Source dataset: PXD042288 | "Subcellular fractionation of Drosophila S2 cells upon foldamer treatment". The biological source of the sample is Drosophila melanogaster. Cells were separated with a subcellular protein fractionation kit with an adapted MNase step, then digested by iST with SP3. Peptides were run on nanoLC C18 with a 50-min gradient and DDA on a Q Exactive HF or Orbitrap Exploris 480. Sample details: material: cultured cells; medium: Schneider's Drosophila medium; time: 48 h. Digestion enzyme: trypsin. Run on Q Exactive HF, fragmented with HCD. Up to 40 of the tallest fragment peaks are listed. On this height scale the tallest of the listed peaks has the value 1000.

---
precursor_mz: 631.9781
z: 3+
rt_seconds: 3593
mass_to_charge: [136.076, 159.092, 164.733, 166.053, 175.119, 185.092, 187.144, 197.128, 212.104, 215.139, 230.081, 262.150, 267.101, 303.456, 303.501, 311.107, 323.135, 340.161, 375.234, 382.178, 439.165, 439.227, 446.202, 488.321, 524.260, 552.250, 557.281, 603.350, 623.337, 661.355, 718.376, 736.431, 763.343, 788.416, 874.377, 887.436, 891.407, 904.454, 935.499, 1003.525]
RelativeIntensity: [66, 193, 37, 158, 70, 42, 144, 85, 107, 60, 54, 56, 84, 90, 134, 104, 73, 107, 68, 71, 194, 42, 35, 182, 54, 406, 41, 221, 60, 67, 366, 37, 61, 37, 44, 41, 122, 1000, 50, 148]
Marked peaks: y1 at 175.119, y2 at 262.150, y3 at 375.234, y4 at 488.321, y5 at 603.350, y6 at 718.376, y7 at 904.454, y8 at 1003.525, b2 at 311.107, b3 at 439.165, b4 at 552.250, b6 at 763.343, b7 at 891.407, y7-NH3 at 887.436, b7-NH3 at 874.377, internal-PN at 212.104, internal-PNQ at 340.161, Imm-Y at 136.076, Imm-W at 159.092
Possible sequences:
#1 YM(ox)QLPNQVWDDIISR (prob. 0.99)
Modifications: oxidation on M2
Formula: C84H128N22O26S
Monoisotopic mass: 1892.9091 Da
Share of listed intensity explained: 71%
Bond coverage: 12 of 14
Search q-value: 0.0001
Protein: Exportin-1 (emb, Q9TVM2)
Position in protein: 649-663
Measured neutral mass: 1892.912 Da
Stretches of unproven order: Y1-M2, P5-N6